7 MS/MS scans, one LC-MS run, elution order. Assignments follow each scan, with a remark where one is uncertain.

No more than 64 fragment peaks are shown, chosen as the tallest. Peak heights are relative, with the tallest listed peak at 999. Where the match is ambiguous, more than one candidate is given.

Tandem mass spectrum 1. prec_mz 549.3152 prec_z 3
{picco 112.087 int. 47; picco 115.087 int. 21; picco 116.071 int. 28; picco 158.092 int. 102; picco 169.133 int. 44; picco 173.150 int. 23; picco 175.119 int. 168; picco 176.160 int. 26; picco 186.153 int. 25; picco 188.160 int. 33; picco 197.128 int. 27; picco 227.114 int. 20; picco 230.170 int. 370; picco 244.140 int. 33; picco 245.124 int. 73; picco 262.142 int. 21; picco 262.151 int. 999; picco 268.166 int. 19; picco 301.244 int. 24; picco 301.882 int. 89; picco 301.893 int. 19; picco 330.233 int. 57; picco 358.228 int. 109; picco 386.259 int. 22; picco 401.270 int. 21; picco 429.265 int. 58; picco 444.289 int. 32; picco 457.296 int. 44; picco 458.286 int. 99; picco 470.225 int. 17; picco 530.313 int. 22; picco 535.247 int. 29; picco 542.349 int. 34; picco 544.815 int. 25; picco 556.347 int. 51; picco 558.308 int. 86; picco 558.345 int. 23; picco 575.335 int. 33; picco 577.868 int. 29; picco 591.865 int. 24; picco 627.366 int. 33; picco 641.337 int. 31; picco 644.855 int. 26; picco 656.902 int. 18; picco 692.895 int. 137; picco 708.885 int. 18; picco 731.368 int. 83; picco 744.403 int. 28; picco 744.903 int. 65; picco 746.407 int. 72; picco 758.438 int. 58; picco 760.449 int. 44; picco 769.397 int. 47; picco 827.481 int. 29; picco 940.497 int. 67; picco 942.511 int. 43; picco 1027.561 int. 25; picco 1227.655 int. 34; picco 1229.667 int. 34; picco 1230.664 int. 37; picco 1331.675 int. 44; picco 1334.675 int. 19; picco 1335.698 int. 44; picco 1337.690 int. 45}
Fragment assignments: {"262.151": "y_2", "230.170": "intact tag", "175.119": "y_1", "692.895": "b_9^2+", "358.228": "b_1", "158.092": "y_1-NH3", "458.286": "b_4^2+", "558.308": "b_3", "731.368": "y_7", "245.124": "y_2-NH3", "429.265": "b_2", "330.233": "a_1", "556.347": "b_6^2+", "112.087": "immonium R-NH3", "169.133": "PV-CO internal", "244.140": "y_2-H2O", "535.247": "y_5", "197.128": "PV internal", "644.855": "y_10^2+", "544.815": "y_8^2+", "591.865": "b_7^2+", "558.345": "AEK[+229.1629] internal", "530.313": "a_3", "401.270": "a_2", "268.166": "PVA internal", "470.225": "PVASD internal"}
Peptide call: [+229.1629]-QAEK[+229.1629]PVASDSR
How sure: 99%
Modifications: a TMT 6/10/11-plex tag on the N-terminus and a TMT 6/10/11-plex tag on K4 | Calculated monoisotopic mass: 1644.9201 Da | Share of listed intensity explained: 67% | Neutral mass: 1644.924 Da

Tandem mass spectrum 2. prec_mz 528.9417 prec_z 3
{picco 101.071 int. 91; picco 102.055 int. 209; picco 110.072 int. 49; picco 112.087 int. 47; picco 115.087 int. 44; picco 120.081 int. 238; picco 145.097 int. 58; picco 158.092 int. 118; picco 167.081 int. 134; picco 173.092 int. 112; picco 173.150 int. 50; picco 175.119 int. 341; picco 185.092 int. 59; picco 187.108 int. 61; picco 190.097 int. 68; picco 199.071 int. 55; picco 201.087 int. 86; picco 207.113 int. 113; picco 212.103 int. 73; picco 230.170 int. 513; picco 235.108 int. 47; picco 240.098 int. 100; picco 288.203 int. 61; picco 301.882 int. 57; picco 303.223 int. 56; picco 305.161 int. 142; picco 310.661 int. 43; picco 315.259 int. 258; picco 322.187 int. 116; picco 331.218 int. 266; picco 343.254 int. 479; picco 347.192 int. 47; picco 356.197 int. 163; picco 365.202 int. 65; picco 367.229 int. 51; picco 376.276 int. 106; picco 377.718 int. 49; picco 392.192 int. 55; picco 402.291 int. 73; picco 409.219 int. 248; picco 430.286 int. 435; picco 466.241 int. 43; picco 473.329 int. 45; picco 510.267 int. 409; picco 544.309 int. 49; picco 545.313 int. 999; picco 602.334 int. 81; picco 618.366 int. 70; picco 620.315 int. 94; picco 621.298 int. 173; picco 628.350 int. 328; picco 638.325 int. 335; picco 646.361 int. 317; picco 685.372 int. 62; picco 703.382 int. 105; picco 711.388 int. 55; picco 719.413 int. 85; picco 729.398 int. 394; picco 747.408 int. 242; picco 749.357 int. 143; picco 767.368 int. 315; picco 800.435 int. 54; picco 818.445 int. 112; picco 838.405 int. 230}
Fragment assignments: {"545.313": "b_3", "230.170": "intact tag", "430.286": "b_2", "510.267": "y_4", "729.398": "b_5-H2O", "175.119": "y_1", "638.325": "y_5", "628.350": "b_4-H2O", "646.361": "b_4", "767.368": "y_6", "331.218": "b_1", "409.219": "y_3", "747.408": "b_5", "120.081": "immonium F", "838.405": "y_7", "102.055": "immonium E", "621.298": "y_5-NH3", "749.357": "y_6-H2O", "305.161": "y_2-NH3", "158.092": "y_1-NH3", "322.187": "y_2", "207.113": "SF-CO internal", "818.445": "b_6", "173.092": "TA internal", "620.315": "y_5-H2O", "101.071": "immonium Q", "201.087": "AE internal", "719.413": "a_5", "402.291": "a_2", "618.366": "a_4", "145.097": "TA-CO internal", "303.223": "a_1", "392.192": "y_3-NH3", "800.435": "b_6-H2O", "112.087": "immonium R-NH3", "235.108": "SF internal", "310.661": "y_5-H2O^2+"}
Peptide call: [+229.1629]-TVDTTAEQTSFR
How sure: 99%
Modifications: a TMT 6/10/11-plex tag on the N-terminus | Calculated monoisotopic mass: 1583.7994 Da | Share of listed intensity explained: 76% | Neutral mass: 1583.803 Da

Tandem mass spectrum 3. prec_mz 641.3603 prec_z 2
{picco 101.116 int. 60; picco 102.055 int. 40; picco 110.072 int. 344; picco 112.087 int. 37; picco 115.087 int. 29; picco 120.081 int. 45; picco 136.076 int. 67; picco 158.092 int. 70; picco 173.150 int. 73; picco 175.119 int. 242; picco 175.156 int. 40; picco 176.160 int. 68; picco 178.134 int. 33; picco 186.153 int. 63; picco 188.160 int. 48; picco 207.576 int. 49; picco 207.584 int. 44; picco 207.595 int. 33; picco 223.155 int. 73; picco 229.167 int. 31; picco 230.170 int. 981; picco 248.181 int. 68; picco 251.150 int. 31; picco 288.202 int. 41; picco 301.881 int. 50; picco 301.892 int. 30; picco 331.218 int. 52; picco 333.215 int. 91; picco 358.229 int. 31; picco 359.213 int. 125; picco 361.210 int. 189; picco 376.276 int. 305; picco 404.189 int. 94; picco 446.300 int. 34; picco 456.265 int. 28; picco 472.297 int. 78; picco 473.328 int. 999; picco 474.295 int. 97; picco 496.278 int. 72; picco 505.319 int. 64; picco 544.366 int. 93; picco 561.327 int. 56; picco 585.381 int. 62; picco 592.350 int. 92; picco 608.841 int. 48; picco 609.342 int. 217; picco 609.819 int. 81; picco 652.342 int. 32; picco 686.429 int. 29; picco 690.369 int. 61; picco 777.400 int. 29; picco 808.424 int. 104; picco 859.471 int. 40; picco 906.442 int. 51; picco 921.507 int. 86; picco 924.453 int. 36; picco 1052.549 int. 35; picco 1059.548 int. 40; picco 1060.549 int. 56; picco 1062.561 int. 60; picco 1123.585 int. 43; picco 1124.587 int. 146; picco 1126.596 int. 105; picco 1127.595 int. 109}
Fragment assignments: {"230.170": "intact tag", "376.276": "y_1", "361.210": "b_1", "808.424": "y_5", "474.295": "b_2", "592.350": "y_3", "333.215": "a_1", "921.507": "y_6", "505.319": "y_2", "690.369": "b_4", "561.327": "b_3", "906.442": "b_6", "102.055": "immonium E", "446.300": "a_2", "777.400": "b_5"}
Peptide call: [+229.1629]-MLSESEK[+229.1629]
How sure: 99%
Modifications: a TMT 6/10/11-plex tag on the N-terminus and a TMT 6/10/11-plex tag on K7 | Calculated monoisotopic mass: 1280.7052 Da | Share of listed intensity explained: 34% | Neutral mass: 1280.706 Da

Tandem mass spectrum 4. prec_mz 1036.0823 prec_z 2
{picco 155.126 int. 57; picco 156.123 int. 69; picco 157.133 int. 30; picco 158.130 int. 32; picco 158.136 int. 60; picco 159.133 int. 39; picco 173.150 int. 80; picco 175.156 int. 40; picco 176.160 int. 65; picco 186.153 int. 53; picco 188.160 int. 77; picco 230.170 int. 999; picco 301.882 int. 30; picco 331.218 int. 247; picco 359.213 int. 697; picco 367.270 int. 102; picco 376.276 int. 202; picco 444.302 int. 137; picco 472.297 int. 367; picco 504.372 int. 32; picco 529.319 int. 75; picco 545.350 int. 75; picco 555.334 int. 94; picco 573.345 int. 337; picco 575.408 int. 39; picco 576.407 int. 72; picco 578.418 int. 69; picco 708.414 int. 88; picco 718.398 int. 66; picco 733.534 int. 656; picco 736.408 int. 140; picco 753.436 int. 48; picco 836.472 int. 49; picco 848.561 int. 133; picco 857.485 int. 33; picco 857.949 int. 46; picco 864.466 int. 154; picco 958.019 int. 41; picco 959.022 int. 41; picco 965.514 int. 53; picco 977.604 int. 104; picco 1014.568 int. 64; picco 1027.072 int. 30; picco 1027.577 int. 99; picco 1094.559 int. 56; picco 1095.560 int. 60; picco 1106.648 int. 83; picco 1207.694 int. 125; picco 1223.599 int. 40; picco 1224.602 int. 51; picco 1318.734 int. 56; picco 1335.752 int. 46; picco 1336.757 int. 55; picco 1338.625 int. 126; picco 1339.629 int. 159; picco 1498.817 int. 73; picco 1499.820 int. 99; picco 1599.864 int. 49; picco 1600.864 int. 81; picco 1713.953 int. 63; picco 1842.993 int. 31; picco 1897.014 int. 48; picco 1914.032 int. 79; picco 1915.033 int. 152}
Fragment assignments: {"230.170": "intact tag", "359.213": "b_1", "733.534": "y_2", "472.297": "b_2", "573.345": "b_3", "331.218": "a_1", "376.276": "y_1", "1339.629": "b_9 13C", "864.466": "b_5", "736.408": "b_4", "444.302": "a_2", "848.561": "y_3", "1338.625": "b_9", "1207.694": "y_6", "977.604": "y_4", "1499.820": "y_8 13C", "555.334": "b_3-H2O", "708.414": "a_4", "1106.648": "y_5", "1600.864": "y_9 13C", "545.350": "a_3", "1498.817": "y_8", "718.398": "b_4-H2O", "1095.560": "b_7 13C", "1094.559": "b_7", "1318.734": "y_7-NH3", "1336.757": "y_7 13C", "965.514": "b_6", "1224.602": "b_8 13C", "1599.864": "y_9", "836.472": "a_5", "1335.752": "y_7", "1223.599": "b_8", "1027.072": "p-H2O^2+"}
Peptide call: [+229.1629]-ELTYQTEEDK[+229.1629]K[+229.1629]
How sure: 99%
Modifications: a TMT 6/10/11-plex tag on the N-terminus, a TMT 6/10/11-plex tag on K10 and a TMT 6/10/11-plex tag on K11 | Calculated monoisotopic mass: 2070.1453 Da | Share of listed intensity explained: 77% | Neutral mass: 2070.150 Da

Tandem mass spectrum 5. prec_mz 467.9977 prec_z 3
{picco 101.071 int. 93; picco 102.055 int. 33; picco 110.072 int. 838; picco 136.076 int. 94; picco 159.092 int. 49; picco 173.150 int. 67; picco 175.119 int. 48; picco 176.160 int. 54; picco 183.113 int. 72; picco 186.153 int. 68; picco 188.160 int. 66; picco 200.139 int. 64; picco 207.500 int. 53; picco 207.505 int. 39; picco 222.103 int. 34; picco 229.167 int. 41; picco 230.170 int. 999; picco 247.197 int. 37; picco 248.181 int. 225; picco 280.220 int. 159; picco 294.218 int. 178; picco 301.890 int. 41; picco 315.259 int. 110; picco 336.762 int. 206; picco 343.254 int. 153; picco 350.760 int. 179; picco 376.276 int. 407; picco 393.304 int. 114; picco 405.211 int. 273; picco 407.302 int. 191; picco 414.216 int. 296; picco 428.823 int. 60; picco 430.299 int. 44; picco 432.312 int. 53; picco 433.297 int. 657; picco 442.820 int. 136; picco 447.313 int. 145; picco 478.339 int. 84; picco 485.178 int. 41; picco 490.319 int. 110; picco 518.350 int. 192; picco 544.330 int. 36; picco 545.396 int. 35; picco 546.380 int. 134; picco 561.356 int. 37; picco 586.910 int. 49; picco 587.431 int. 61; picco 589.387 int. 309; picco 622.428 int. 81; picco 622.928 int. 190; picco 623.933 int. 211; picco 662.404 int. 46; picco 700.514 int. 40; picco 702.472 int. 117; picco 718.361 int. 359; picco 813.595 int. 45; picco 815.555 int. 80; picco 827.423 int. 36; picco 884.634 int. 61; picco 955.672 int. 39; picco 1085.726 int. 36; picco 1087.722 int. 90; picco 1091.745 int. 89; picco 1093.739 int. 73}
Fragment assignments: {"230.170": "intact tag", "376.276": "y_1", "589.387": "y_4", "518.350": "y_3", "407.302": "b_3^2+", "350.760": "b_2^2+", "294.218": "b_1^2+", "447.313": "y_2", "442.820": "b_4^2+", "702.472": "y_5", "478.339": "b_5^2+", "815.555": "y_6", "587.431": "b_1", "884.634": "b_4", "813.595": "b_3", "700.514": "b_2", "955.672": "b_5"}
Peptide call: [+229.1629]-K[+229.1629]LLAAAK[+229.1629]
How sure: 80%
Runners-up: [+229.1629]-K[+229.1629]ILAAAK[+229.1629], 20%
The sequence fits with Ile and with Leu.
Neutral mass: 1400.971 Da

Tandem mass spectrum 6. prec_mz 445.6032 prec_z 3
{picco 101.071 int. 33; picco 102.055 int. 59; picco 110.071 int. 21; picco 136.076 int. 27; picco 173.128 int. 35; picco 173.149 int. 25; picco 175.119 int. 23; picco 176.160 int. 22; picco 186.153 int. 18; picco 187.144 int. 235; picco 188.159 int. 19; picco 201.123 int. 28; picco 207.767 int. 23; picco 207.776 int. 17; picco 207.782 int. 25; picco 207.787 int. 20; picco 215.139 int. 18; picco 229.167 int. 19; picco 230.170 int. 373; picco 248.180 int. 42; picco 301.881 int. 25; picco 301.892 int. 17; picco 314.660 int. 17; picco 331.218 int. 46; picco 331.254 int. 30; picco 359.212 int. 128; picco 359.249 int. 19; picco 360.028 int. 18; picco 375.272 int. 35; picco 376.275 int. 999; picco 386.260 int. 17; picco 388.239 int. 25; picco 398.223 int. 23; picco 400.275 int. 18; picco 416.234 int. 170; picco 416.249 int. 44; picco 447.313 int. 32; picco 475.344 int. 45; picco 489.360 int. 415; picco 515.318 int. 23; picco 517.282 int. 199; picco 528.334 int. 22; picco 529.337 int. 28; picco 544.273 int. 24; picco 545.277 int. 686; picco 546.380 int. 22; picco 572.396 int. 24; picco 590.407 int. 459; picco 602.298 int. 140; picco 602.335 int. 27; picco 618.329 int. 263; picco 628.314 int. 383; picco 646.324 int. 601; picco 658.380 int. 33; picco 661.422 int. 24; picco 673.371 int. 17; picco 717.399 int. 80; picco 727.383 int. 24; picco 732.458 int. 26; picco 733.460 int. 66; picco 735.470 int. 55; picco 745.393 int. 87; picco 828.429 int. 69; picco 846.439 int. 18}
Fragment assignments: {"376.275": "y_1", "545.277": "b_3", "646.324": "b_4", "590.407": "y_3", "489.360": "y_2", "628.314": "b_4-H2O", "230.170": "intact tag", "618.329": "a_4", "187.144": "TL-CO internal", "517.282": "a_3", "416.234": "b_2", "359.212": "b_1", "745.393": "b_5", "717.399": "a_5", "828.429": "b_6-H2O", "102.055": "immonium E", "331.218": "a_1", "173.128": "TV-CO internal", "201.123": "TV internal", "388.239": "a_2", "572.396": "y_3-H2O", "727.383": "b_5-H2O", "398.223": "b_2-H2O", "359.249": "y_1-NH3", "215.139": "TL internal", "846.439": "b_6"}
Peptide call: [+229.1629]-EGETVTLK[+229.1629]
How sure: 99%
Modifications: a TMT 6/10/11-plex tag on the N-terminus and a TMT 6/10/11-plex tag on K8 | Calculated monoisotopic mass: 1333.7859 Da | Share of listed intensity explained: 83% | Neutral mass: 1333.788 Da

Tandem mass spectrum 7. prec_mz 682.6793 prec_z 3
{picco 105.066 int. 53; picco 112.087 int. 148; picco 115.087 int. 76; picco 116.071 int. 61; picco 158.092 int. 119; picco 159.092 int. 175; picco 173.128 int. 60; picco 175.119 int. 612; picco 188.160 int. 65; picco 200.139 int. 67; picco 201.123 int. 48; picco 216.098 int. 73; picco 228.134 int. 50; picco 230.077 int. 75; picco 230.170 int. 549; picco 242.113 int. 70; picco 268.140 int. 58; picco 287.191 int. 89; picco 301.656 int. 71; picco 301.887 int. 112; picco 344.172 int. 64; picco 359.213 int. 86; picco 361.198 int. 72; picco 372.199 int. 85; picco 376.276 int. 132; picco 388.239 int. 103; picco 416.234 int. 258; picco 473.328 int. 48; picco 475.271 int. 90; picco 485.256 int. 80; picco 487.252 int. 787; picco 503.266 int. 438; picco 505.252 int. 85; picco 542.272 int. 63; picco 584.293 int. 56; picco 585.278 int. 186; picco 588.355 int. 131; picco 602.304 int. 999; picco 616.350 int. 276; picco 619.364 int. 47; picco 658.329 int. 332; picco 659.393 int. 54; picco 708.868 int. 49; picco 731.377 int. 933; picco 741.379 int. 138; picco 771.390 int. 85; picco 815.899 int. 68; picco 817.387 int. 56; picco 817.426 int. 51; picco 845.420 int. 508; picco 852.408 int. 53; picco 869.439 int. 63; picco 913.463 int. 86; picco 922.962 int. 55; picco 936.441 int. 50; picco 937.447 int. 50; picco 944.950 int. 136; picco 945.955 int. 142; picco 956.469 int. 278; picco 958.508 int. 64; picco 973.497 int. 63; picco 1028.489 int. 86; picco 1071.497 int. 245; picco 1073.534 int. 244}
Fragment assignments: {"602.304": "y_5", "731.377": "b_5", "487.252": "y_8^2+", "175.119": "y_1", "230.170": "intact tag", "845.420": "b_6", "503.266": "b_3", "658.329": "y_11^2+", "956.469": "y_8-NH3", "616.350": "b_4", "416.234": "b_2", "1071.497": "y_9-NH3", "1073.534": "b_8", "585.278": "y_5-NH3", "159.092": "immonium W", "112.087": "immonium R-NH3", "741.379": "y_6-NH3", "588.355": "a_4", "158.092": "y_1-NH3", "388.239": "a_2", "475.271": "a_3", "287.191": "b_1", "505.252": "y_4", "372.199": "SQR internal", "771.390": "b_12^2+", "485.256": "b_3-H2O", "230.077": "DN internal", "216.098": "SQ internal", "361.198": "y_2", "301.656": "y_5^2+", "242.113": "PGS internal", "815.899": "y_14^2+", "200.139": "NL-CO internal", "344.172": "y_2-NH3", "958.508": "b_7", "869.439": "y_7-NH3", "973.497": "y_8", "173.128": "SL-CO internal", "584.293": "y_5-H2O", "817.426": "a_6", "228.134": "NL internal", "201.123": "SL internal"}
Peptide call: [+229.1629]-GESLDNLDSQRPGSWR
How sure: 99%
Modifications: a TMT 6/10/11-plex tag on the N-terminus | Calculated monoisotopic mass: 2045.0129 Da | Share of listed intensity explained: 85% | Neutral mass: 2045.016 Da

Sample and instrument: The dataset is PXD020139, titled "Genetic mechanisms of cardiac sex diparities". Organism of origin: Mus musculus. The sample: material: heart; mixed conditions: sexes and strains or genotypes in one TMT set; fraction: 3. The digesting enzyme was trypsin. Mass spectrometer Q Exactive HF, fragmentation HCD.